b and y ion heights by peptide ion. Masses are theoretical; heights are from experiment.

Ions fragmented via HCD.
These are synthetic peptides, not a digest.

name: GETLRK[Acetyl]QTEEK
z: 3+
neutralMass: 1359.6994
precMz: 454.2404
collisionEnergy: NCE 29
productMz: [147.113, 187.071, 276.155, 288.119, 405.198, 480.759, 506.246, 537.301, 557.304, 587.825, 652.346, 804.410, 855.468]
abundance: [8, 18, 9, 2, 2, 14, 8, 21, 1, 100, 1, 2, 1]
annotation: ["y1", "b2", "y2", "b3", "y3", "y7^2", "y4", "y8^2", "b5", "y9^2", "y10^2", "y6", "b7"]

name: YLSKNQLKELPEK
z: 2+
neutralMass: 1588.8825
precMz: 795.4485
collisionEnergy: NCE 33
productMz: [147.113, 276.155, 277.155, 364.187, 373.208, 486.292, 492.282, 549.811, 552.806, 606.325, 609.348, 613.859, 615.335, 657.375, 657.874, 713.917, 722.396, 734.383, 743.430, 847.467, 856.514, 975.562, 984.572, 1098.615, 1104.605, 1217.689, 1226.710, 1313.742, 1314.742, 1426.826]
abundance: [19, 11, 20, 6, 100, 25, 2, 4, 2, 7, 2, 8, 10, 35, 16, 10, 3, 6, 14, 9, 9, 3, 8, 25, 8, 20, 4, 17, 7, 2]
annotation: ["y1", "y2", "b2", "b3", "y3", "y4", "b4", "y9^2", "b9^2", "b5", "b10^2", "y10^2", "y5", "y11^2", "b11^2", "y12^2", "b12^2", "b6", "y6", "b7", "y7", "b8", "y8", "y9", "b9", "b10", "y10", "y11", "b11", "y12"]

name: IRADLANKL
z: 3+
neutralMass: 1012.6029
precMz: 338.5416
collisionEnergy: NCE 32
productMz: [132.102, 228.632, 260.197, 270.192, 341.230, 374.240, 445.277, 456.257, 569.341]
abundance: [2, 4, 15, 9, 4, 8, 7, 100, 10]
annotation: ["y1", "b4^2", "y2", "b2", "b3", "y3", "y4", "b4", "b5"]

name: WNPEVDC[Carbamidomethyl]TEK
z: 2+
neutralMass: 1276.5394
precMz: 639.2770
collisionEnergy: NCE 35
productMz: [147.113, 276.155, 301.130, 377.203, 489.216, 537.234, 652.261, 751.329, 880.372, 977.424, 1091.467]
abundance: [6, 5, 16, 7, 30, 28, 31, 38, 25, 100, 6]
annotation: ["y1", "y2", "b2", "y3", "y8^2", "y4", "y5", "y6", "y7", "y8", "y9"]

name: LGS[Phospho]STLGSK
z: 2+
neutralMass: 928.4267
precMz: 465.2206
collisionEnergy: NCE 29
productMz: [147.113, 171.113, 234.145, 291.166, 338.111, 404.250, 505.298, 592.330, 759.328, 816.350]
abundance: [32, 73, 25, 100, 20, 42, 40, 57, 51, 86]
annotation: ["y1", "b2", "y2", "y3", "b3", "y4", "y5", "y6", "y7", "y8"]

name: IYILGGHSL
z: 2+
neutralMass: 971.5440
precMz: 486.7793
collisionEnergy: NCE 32
productMz: [110.071, 132.102, 219.134, 277.155, 356.193, 390.239, 470.236, 583.320, 696.404, 859.467]
abundance: [21, 32, 12, 100, 19, 10, 61, 75, 82, 34]
annotation: ["imm(H)", "y1", "y2", "b2", "y3", "b3", "y5", "y6", "y7", "y8"]

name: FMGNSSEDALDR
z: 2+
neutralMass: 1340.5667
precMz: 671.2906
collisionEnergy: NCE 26
productMz: [175.119, 279.116, 290.146, 336.138, 403.230, 450.181, 474.267, 503.725, 532.236, 537.213, 589.294, 597.756, 718.337, 805.369, 868.314, 892.401, 1006.444, 1063.465, 1194.505]
abundance: [6, 26, 5, 8, 3, 5, 9, 2, 3, 4, 7, 15, 11, 24, 1, 27, 12, 100, 6]
annotation: ["y1", "b2", "y2", "b3", "y3", "b4", "y4", "y9^2", "y10^2", "b5", "y5", "y11^2", "y6", "y7", "b8", "y8", "y9", "y10", "y11"]

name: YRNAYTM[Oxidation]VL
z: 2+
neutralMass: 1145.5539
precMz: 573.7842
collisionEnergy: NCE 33
productMz: [132.102, 231.170, 320.172, 378.206, 385.185, 434.215, 458.703, 479.253, 505.252, 668.315, 769.363, 916.398, 1015.467]
abundance: [16, 29, 5, 3, 7, 4, 13, 2, 15, 37, 47, 100, 14]
annotation: ["y1", "y2", "b2", "y3", "b6^2", "b3", "b7^2", "y4", "b4", "b5", "b6", "b7", "b8"]

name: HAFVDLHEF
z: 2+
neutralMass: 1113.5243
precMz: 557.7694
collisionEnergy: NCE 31
productMz: [166.086, 209.103, 356.172, 380.187, 410.709, 432.188, 455.240, 475.230, 545.272, 570.267, 660.299, 683.351, 759.367, 820.410, 906.436, 977.473]
abundance: [20, 100, 16, 14, 59, 46, 5, 32, 19, 48, 10, 99, 10, 6, 22, 15]
annotation: ["y1", "b2", "b3", "y6^2", "b7^2", "y3", "b4", "b8^2", "y4", "b5", "y5", "b6", "y6", "b7", "y7", "y8"]